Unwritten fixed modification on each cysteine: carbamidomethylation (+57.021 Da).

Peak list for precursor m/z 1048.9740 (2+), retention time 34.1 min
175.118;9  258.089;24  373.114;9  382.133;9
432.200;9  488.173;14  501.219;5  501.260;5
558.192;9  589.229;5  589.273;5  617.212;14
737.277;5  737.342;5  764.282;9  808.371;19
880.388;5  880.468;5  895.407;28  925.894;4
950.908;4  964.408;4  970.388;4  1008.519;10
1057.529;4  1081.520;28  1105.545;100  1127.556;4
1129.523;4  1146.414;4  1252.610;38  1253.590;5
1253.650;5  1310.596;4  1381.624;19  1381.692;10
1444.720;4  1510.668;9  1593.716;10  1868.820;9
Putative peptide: EVPCTEEFPLSAMNPYGR
Confidence in the match: 90%
Modifications: only the fixed ones
Chemical formula: C91H137N23O30S2
Theoretical neutral mass: 2095.9343 Da
Precursor error: -0.4 ppm
Share of listed intensity explained: 52%
Bonds covered: 7 of 17
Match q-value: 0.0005
Source protein: UDP-glucose 4-epimerase (LOC101504754, A0A1S2YXI1)
Position in protein: 181-198
Protein's organism: Cicer arietinum
What each peak is:
175.12 → y(1)
737.34 → y(6)
808.37 → y(7)
895.41 → y(8)
1105.55 → y(10)
1252.61 → y(11)
1868.82 → y(16)
589.27 → y(5)-NH3
1593.72 → y(14)-H2O
258.09 → internal PC

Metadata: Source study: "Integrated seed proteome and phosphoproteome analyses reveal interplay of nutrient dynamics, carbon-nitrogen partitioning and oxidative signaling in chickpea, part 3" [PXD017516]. organism=Cicer arietinum. Conditions of this sample: material: seed; extract: TiO2 phosphopeptide enrichment. Protease used: trypsin. These spectra were measured on TripleTOF 6600.